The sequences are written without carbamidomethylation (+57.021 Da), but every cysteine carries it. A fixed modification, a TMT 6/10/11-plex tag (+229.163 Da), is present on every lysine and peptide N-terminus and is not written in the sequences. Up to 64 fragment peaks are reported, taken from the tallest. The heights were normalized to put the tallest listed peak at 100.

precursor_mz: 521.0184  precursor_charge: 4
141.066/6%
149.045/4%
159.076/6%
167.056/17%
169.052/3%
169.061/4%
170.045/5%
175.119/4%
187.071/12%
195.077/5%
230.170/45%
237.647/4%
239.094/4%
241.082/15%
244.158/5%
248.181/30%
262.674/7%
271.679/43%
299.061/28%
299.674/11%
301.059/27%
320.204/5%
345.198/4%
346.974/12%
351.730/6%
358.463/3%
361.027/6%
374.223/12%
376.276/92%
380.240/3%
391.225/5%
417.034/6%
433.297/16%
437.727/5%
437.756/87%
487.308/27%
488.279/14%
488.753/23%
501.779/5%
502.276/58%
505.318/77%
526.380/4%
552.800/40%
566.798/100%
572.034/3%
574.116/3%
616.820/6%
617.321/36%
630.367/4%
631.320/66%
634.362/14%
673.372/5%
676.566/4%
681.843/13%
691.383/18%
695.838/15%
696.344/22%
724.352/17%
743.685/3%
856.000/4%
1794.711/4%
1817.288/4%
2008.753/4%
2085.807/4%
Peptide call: DKGDEEEEGEEK
Estimated probability: 99%
Modified residues: only the fixed ones | Elemental formula: C78[13C]12H144N17[15N]3O35 | Precursor mass error: +1.4 ppm | Matched intensity: 60% | Cleavages seen: 11 of 11 | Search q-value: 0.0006 | Protein's organism: Homo sapiens | Neutral mass: 2080.044 Da | Order not fixed by the main ion series: none
Annotated peaks: y1 at 376.276 | y2 at 505.318 | y3 at 634.362 | y4 at 691.383 | b1 at 345.198 | b2²⁺ at 351.730 | b3²⁺ at 380.240 | b4²⁺ at 437.756 | b5²⁺ at 502.276 | b6²⁺ at 566.798 | b7²⁺ at 631.320 | b8²⁺ at 695.838 | b9²⁺ at 724.352 | y2-H2O at 487.308 | y2-H2O²⁺ at 244.158 | y4-H2O at 673.372 | internal-EG-CO at 159.076 | internal-EG-H2O at 169.061 | internal-EG at 187.071 | tag ion at 230.170 | b8²⁺ isotope at 696.344

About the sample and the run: The sample analysed here came from Homo sapiens. Proteins were cut into peptides with trypsin. Recorded with HCD fragmentation (instrument: Q Exactive).